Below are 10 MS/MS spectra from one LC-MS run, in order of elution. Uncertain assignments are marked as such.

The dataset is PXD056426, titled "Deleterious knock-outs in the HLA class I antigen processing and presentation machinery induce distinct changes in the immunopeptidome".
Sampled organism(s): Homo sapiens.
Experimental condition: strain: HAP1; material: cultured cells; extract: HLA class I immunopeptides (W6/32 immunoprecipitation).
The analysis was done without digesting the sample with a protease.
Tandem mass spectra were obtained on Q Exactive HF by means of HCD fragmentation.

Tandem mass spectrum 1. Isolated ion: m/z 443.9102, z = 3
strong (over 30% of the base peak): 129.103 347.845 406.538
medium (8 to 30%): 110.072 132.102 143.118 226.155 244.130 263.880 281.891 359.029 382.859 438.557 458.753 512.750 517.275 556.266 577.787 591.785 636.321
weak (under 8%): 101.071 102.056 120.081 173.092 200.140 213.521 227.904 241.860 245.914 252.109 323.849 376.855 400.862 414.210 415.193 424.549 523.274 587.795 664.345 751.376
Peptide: no reliable match

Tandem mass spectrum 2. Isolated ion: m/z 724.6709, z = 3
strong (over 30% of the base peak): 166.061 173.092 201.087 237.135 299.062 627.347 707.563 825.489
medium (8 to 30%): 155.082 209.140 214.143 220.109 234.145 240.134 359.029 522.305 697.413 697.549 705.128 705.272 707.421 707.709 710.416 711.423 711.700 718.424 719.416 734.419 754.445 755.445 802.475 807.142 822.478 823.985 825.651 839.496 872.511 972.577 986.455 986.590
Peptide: AENEEDEHSVNYKPPAQKS
Est. probability: 0.60
Peaks accounted for: 173.092 (a2) | 201.087 (b2) | 234.145 (y2) | 522.305 (internal-PPAQK) | 627.347 (y6) | 755.445 (y7) | 986.455 (y17^2+)

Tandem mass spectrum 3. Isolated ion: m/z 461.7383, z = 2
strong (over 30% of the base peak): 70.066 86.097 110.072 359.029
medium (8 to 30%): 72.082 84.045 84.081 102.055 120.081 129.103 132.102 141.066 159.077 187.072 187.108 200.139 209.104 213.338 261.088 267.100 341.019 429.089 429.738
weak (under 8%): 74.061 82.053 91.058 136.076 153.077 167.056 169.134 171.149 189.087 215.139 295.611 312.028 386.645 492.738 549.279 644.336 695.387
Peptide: GELRTSM[Oxidation]L
Est. probability: 0.40
Peaks accounted for: 74.061 (immonium T) | 84.045 (immonium E-H2O) | 86.097 (immonium L/I) | 102.055 (immonium E) | 132.102 (y1) | 159.077 (a2) | 187.072 (b2) | 215.139 (y2-CH4SO) | 429.738 (prec-CH4SO^2+) | 644.336 (b6)

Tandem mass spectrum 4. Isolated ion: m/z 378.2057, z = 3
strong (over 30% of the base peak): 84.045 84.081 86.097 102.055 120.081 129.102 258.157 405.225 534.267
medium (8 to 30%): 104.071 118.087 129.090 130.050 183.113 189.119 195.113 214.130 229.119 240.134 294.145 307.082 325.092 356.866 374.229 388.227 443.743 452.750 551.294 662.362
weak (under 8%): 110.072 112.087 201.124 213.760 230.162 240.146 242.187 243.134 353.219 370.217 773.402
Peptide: none found

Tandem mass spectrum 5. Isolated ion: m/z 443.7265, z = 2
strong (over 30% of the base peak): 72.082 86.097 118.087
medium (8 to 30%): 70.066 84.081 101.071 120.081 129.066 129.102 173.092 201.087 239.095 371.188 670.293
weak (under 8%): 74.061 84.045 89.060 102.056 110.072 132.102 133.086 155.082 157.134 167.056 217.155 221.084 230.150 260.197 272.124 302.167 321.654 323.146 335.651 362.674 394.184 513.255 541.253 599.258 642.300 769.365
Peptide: AGAGHFEVV
Est. probability: 0.85
Modified residues: none; Explained intensity: 59%; Protein match: Protein fem-1 homolog B (FEM1B, Q9UK73)
Peaks accounted for: 72.082 (immonium V) | 84.045 (immonium E-H2O) | 101.071 (a2) | 102.056 (immonium E) | 110.072 (immonium H) | 118.087 (y1) | 120.081 (immonium F) | 129.066 (b2) | 217.155 (y2) | 323.146 (internal-GAGH) | 335.651 (b7^2+) | 394.184 (b5) | 513.255 (a6) | 541.253 (b6) | 642.300 (a7) | 670.293 (b7) | 769.365 (b8)

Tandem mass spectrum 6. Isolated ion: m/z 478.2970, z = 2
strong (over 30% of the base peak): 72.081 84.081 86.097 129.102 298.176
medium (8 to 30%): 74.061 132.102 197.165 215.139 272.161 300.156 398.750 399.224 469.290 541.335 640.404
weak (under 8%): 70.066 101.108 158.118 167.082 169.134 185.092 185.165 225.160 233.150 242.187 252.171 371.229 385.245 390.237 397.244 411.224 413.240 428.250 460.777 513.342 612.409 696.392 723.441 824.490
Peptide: TITVLPAQL
Est. probability: 0.95
Modified residues: none; Explained intensity: 49%; Protein match: Zinc fingers and homeoboxes protein 2 (ZHX2, Q9Y6X8)
Peaks accounted for: 70.066 (immonium P) | 72.081 (immonium V) | 74.061 (a1) | 86.097 (immonium L/I) | 132.102 (y1) | 215.139 (b2) | 298.176 (b3-H2O) | 397.244 (b4-H2O) | 411.224 (y4-NH3) | 428.250 (y4) | 469.290 (prec-H2O^2+) | 541.335 (y5) | 640.404 (y6) | 723.441 (y7-H2O) | 824.490 (b8)

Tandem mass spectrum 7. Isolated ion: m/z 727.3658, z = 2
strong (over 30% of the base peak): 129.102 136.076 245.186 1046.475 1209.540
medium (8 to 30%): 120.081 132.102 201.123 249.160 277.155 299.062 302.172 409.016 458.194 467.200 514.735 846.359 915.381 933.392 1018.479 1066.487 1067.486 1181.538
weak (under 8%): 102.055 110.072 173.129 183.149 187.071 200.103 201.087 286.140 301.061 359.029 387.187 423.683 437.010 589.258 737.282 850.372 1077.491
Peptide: RESSEQESLYLL
Est. probability: 0.98
Modified residues: none; Explained intensity: 70%; Protein match: Gypsy retrotransposon integrase-like protein 1 (GIN1, Q9NXP7)
Peaks accounted for: 102.055 (immonium E) | 132.102 (y1) | 136.076 (immonium Y) | 173.129 (internal-SL-CO) | 201.123 (internal-SL) | 245.186 (y2) | 249.160 (internal-LY-CO) | 277.155 (internal-LY) | 423.683 (b7^2+) | 458.194 (b8-H2O^2+) | 467.200 (b8^2+) | 514.735 (b9-H2O^2+) | 589.258 (b5) | 846.359 (b7) | 915.381 (b8-H2O) | 933.392 (b8) | 1018.479 (a9) | 1046.475 (b9) | 1181.538 (a10) | 1209.540 (b10)

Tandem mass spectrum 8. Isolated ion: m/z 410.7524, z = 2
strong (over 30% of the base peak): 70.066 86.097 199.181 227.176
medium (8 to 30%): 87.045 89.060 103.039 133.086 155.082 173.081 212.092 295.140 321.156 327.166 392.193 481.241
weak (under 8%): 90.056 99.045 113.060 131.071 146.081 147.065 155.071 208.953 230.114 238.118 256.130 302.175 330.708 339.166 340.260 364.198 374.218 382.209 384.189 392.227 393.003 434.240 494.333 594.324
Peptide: ILLPGPGPG
Est. probability: 0.90
Modified residues: none; Explained intensity: 54%; Protein match: Serine/threonine-protein kinase N3 (PKN3, Q6P5Z2)
Peaks accounted for: 70.066 (immonium P) | 86.097 (immonium L/I) | 155.082 (y2-H2O) | 199.181 (a2) | 227.176 (b2) | 230.114 (y3) | 327.166 (y4) | 340.260 (b3) | 384.189 (y5) | 481.241 (y6) | 494.333 (b5) | 594.324 (y7)

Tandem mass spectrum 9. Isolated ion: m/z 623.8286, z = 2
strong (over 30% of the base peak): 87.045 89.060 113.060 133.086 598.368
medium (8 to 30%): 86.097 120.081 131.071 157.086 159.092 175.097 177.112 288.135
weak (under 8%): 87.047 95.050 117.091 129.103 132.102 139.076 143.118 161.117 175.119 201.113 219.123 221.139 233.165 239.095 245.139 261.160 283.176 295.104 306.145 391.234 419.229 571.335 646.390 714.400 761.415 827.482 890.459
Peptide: GLWEDGRSTLL
Est. probability: 0.40
Peaks accounted for: 86.097 (immonium L/I) | 132.102 (y1) | 143.118 (a2) | 159.092 (immonium W) | 646.390 (y6) | 761.415 (y7) | 890.459 (y8)

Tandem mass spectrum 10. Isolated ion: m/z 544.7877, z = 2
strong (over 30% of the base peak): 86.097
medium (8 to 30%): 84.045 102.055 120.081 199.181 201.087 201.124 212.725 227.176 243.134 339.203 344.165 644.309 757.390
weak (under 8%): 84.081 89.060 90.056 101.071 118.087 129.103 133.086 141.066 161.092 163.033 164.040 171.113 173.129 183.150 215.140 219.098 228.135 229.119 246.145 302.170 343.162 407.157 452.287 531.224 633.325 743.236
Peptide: SM[Oxidation]APGALLLEA
Est. probability: 0.80
Peaks accounted for: 84.045 (immonium E-H2O) | 86.097 (immonium L/I) | 90.056 (y1) | 102.055 (immonium E) | 199.181 (internal-LL-CO) | 201.087 (y2-H2O) | 215.140 (internal-LE-CO) | 219.098 (y2) | 227.176 (internal-LL) | 243.134 (internal-LE) | 339.203 (internal-PGAL) | 452.287 (internal-PGALL) | 531.224 (b6) | 644.309 (b7) | 757.390 (b8)